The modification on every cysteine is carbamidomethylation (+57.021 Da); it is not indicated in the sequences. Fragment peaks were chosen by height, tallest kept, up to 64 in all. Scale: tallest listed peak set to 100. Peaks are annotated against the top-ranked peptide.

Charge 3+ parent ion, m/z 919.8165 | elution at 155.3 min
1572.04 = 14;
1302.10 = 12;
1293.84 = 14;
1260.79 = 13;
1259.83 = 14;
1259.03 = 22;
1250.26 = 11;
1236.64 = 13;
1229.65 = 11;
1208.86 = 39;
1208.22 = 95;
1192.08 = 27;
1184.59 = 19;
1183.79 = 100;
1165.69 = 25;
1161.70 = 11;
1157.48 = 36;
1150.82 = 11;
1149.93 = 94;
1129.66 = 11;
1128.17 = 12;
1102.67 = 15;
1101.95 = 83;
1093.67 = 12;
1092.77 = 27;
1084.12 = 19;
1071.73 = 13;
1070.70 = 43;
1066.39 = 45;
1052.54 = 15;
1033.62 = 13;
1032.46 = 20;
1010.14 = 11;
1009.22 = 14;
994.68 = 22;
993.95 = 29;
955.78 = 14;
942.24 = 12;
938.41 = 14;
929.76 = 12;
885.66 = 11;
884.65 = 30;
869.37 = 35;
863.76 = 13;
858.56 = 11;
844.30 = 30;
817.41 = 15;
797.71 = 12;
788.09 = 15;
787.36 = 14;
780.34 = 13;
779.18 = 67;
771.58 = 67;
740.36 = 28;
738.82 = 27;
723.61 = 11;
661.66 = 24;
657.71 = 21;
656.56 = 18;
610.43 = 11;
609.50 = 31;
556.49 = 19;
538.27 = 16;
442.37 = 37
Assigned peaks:
442.37,y4
656.56,y6 +TI
771.58,y7 +D
884.65,y8 +I
955.78,y9 +A
1070.70,y10 +D
1183.79,y11 +I
863.76,y17^2
1066.39,y20^2 +LEY
556.49,b5
740.36,b7 +AL
1032.46,b9 +EY
788.09,b15^2
844.30,b16^2 +I
1208.22,b23^2
1259.03,b24^2 +T
1128.17,y22-18^2
779.18,b15-18^2
1149.93,b22-18^2
1101.95,y21^2 or b21^2
885.66,y8 isotope
1033.62,b9 isotope
1071.73,y10 isotope
1184.59,y11 isotope
Possible peptides:
  ENIQAALEYGAVDTVIDAIDTIVTSK[+8.0142] (0.99)
Modified residues: a heavy SILAC label on K26
Chemical formula: C114[13C]6H197N27[15N]2O44
Matched intensity: 56%
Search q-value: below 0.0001
Source protein: Ribitol-5-phosphate cytidylyltransferase 1 (tarI1, Q99WW8)
Measured neutral mass: 2756.428 Da
Residues the ladder does not order: E1-A5, E8-Y9, G10-V15, T21-I22, S25-K26

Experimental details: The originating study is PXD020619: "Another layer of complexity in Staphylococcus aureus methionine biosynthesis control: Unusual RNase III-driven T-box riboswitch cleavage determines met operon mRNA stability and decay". This sample is of Staphylococcus aureus subsp. aureus str. Newman origin. Protease: trypsin. The spectra were recorded with CID fragmentation. Expect fragment mass errors of up to 0.5 m/z.